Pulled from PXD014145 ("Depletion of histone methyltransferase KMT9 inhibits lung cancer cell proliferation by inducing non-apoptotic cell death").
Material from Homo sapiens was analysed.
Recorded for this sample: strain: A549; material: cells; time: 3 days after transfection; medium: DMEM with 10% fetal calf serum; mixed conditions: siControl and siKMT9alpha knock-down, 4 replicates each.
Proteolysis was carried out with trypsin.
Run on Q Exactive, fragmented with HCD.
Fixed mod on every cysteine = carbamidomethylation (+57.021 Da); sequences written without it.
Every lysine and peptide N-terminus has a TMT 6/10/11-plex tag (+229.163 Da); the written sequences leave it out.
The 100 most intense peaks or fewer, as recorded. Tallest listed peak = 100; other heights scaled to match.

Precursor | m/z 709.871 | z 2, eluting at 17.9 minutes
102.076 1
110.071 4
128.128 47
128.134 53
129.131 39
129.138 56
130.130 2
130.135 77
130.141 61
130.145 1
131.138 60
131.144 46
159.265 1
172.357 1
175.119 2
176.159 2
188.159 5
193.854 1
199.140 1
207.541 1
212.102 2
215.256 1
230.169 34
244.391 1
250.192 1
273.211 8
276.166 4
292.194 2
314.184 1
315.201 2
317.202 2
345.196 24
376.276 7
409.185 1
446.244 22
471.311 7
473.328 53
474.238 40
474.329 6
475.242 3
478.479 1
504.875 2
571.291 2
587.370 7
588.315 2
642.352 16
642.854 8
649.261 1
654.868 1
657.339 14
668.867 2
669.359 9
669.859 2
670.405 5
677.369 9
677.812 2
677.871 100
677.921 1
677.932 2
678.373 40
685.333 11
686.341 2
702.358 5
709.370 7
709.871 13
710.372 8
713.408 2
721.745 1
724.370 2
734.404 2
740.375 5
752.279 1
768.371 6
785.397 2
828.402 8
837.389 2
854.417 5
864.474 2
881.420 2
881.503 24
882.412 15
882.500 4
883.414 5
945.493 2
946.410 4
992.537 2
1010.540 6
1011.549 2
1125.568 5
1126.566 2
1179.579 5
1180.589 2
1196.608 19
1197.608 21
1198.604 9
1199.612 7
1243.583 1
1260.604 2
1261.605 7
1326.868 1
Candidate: DEPNM(+15.99)NPK
Probability: 0.99
Chemical formula: C54[13C]8H101N13[15N]2O20S
Calculated mass: 1417.7277 Da
Explained intensity: 79%
Cleavages seen: 7 of 7
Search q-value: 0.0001
Peak annotations:
tag reporter: 128.128
tag reporter: 128.134
tag reporter: 129.131
tag reporter: 129.138
tag reporter: 130.130
tag reporter: 130.135
tag reporter: 130.141
tag reporter: 130.145
tag reporter: 131.138
tag reporter: 131.144
cleaved tag: 230.169
a1: 317.202
b1: 345.196
y1: 376.276
a2: 446.244
y2: 473.328
b2: 474.238
y2 13C: 474.329
b2 13C: 475.242
b3: 571.291
y3: 587.370
a4: 657.339
y4-CH4SO: 670.405
p-CH4SO++: 677.871
p-CH4SO++ 13C: 678.373
b4: 685.333
b4 13C: 686.341
p++: 709.871
p++ 13C: 710.372
y4: 734.404
b5-CH4SO: 768.371
y6-CH4SO: 881.503
b6-CH4SO: 882.412
y6-CH4SO 13C: 882.500
b6-CH4SO 13C: 883.414
y6: 945.493
b6: 946.410
y7-CH4SO: 1010.540
y7-CH4SO 13C: 1011.549